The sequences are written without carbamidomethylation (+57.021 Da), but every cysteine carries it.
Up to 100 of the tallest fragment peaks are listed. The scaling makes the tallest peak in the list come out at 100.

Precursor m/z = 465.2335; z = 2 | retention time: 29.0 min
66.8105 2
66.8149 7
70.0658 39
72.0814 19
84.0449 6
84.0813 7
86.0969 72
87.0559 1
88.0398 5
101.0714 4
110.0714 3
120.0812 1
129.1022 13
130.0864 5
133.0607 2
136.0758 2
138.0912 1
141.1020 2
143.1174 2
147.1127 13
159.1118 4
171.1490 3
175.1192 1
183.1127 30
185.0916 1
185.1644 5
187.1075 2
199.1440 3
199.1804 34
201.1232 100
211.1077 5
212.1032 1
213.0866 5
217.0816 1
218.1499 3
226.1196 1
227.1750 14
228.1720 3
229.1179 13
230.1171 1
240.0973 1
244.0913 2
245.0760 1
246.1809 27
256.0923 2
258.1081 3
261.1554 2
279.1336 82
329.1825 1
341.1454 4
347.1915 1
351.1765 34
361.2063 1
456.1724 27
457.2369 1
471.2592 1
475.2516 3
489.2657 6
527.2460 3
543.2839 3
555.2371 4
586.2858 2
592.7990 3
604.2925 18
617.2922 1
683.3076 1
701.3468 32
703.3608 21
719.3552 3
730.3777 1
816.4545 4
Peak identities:
- 147.1127: y_1
- 246.1809: y_2
- 361.2063: y_3
- 489.2657: y_4
- 604.2925: y_5
- 701.3468: y_6
- 351.1765: y_6++
- 229.1179: b_2
- 129.1022: y_1-H2O
- 130.0864: y_1-NH3
- 228.1720: y_2-H2O
- 471.2592: y_4-H2O
- 586.2858: y_5-H2O
- 211.1077: b_2-H2O
- 88.0398: a_1
- 201.1232: a_2
- 185.0916: int. PD-CO
- 213.0866: int. PD
- 244.0913: int. DQ
- 341.1454: int. PDQ
- 456.1724: int. PDQD
- 555.2371: int. PDQDV
- 70.0658: P immonium
- 72.0814: V immonium
- 84.0449: Q-NH3 immonium
- 84.0813: K-NH3 immonium
- 86.0969: L/I immonium
- 101.0714: Q immonium
Candidate sequences: {"DLPDQDVK": "almost certain"}
Modified residues: none
Precursor mass error: +2.4 ppm
Matched intensity: 64%
Bonds covered: 6 of 7
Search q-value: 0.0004
Source protein: Seven transmembrane protein 1 (GL50803_008044, A8BZB0)
Location: 121-128
Organism: Giardia intestinalis
Observed mass: 928.452 Da

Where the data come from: The sample analysed here came from Giardia lamblia ATCC 50803. Recorded for this sample: material: trophozoite cells; medium: TYI-S-33; strain: WB-C6; genotype: parental, metronidazole sensitive. Cleaved with trypsin. Peptides were fragmented with HCD and the spectra were recorded on Q Exactive Plus.